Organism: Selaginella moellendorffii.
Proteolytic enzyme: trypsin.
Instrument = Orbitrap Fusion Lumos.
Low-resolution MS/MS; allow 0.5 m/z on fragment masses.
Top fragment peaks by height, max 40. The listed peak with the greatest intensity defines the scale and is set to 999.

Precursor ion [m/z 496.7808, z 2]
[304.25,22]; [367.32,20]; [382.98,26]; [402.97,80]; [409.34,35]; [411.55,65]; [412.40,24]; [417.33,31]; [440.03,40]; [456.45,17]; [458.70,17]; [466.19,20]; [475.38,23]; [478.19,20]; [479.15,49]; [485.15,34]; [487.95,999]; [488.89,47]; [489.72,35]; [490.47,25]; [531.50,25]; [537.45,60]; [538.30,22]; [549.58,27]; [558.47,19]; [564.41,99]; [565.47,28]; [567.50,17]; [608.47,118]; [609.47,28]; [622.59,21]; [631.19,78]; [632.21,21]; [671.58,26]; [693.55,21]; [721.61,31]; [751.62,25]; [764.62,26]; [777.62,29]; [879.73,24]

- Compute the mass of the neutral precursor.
  The value is 991.547 Da, the product of (m/z − 1.00728) and 2.

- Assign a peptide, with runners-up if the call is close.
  {"LGTLAQSFR": "99%"}

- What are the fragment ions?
  b4-H2O+: 367.32
y7-H2O++: 402.97
y3+: 409.34
b5+: 456.45
p-H2O++: 487.95
y4+: 537.45
y4+ 13C: 538.30
b6-NH3+: 567.50
y5+: 608.47
y5+ 13C: 609.47
b7+: 671.58
y6+: 721.61
y8+: 879.73

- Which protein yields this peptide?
  CBS domain-containing protein (SELMODRAFT_402169, D8QPT7), residues 186 to 194 (shared; other genes: 1).

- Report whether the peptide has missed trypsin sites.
  Count: 0.

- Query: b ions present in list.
  b5 and b7.